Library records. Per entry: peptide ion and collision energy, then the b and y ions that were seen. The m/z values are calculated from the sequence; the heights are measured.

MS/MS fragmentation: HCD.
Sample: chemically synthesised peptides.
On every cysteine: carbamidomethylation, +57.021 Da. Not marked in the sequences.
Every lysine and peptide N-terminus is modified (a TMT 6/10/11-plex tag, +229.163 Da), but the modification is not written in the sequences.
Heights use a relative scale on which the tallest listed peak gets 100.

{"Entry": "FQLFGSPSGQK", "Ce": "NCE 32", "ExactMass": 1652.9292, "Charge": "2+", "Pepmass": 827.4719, "data": [[373.224,3,"y(5)²⁺"],[376.276,35,"y(1)"],[377.239,49,"b(1)"],[504.334,8,"y(2)"],[505.297,82,"b(2)"],[561.356,19,"y(3)"],[618.381,63,"b(3)"],[648.388,7,"y(4)"],[745.441,100,"y(5)"],[765.450,47,"b(4)"],[822.471,29,"b(5)"],[832.473,24,"y(6)"],[889.494,70,"y(7)"],[909.503,54,"b(6)"],[1006.556,1,"b(7)"],[1036.562,59,"y(8)"],[1093.588,7,"b(8)"],[1149.646,28,"y(9)"],[1277.705,21,"y(10)"],[1278.668,17,"b(10)"]]}

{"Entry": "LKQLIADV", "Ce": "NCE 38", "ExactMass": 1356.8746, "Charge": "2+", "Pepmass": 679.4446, "data": [[118.086,1,"y(1)"],[233.113,5,"y(2)"],[343.254,7,"b(1)"],[471.331,100,"b(4)²⁺"],[527.873,72,"b(5)²⁺"],[563.392,34,"b(6)²⁺"],[620.905,89,"b(7)²⁺"],[700.512,3,"b(2)"],[828.571,4,"b(3)"],[941.655,5,"b(4)"],[1015.635,3,"y(7)"],[1054.739,2,"b(5)"]]}

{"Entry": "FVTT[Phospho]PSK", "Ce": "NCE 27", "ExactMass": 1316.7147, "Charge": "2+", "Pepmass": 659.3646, "data": [[376.276,9,"y(1)"],[377.239,8,"b(1)"],[463.308,1,"y(2)"],[476.307,11,"b(2)"],[560.361,100,"y(3)"],[577.355,5,"b(3)"],[758.369,5,"b(4)"],[842.422,3,"y(5)"],[941.491,2,"y(6)"]]}

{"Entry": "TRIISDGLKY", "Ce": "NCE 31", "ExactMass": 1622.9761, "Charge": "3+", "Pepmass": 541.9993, "data": [[182.081,3,"y(1)"],[244.163,4,"b(2)²⁺"],[300.705,1,"b(3)²⁺"],[357.247,2,"b(4)²⁺"],[400.763,2,"b(5)²⁺"],[458.277,100,"b(6)²⁺"],[486.787,4,"b(7)²⁺"],[487.319,2,"b(2)"],[539.339,24,"y(2)"],[543.329,6,"b(8)²⁺"],[647.390,2,"y(9)²⁺"],[652.423,5,"y(3)"],[709.445,52,"y(4)"],[721.958,2,"b(9)²⁺"],[824.472,4,"y(5)"],[911.504,8,"y(6)"],[915.546,4,"b(6)"],[972.568,2,"b(7)"],[1024.588,2,"y(7)"],[1085.652,2,"b(8)"],[1137.672,1,"y(8)"]]}

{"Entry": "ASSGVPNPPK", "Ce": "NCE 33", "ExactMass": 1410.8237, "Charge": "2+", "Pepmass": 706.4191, "data": [[301.207,11,"b(1)"],[376.276,26,"y(1)"],[388.239,7,"b(2)"],[473.328,14,"y(2)"],[475.271,6,"b(3)"],[532.293,25,"b(4)"],[570.381,79,"y(3)"],[631.361,100,"b(5)"],[684.424,11,"y(4)"],[781.477,87,"y(5)"],[842.457,47,"b(7)"],[937.567,3,"y(7)"],[1111.631,7,"y(9)"]]}

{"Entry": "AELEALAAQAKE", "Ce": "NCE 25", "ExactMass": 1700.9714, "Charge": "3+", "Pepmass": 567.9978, "data": [[148.060,4,"y(1)"],[352.711,14,"y(4)²⁺"],[388.229,14,"y(5)²⁺"],[423.748,4,"y(6)²⁺"],[505.318,81,"y(2)"],[543.334,3,"b(3)"],[576.355,97,"y(3)"],[672.377,17,"b(4)"],[704.414,64,"y(4)"],[743.414,100,"b(5)"],[775.451,39,"y(5)"],[846.488,19,"y(6)"],[856.498,46,"b(6)"],[927.535,33,"b(7)"],[998.572,21,"b(8)"]]}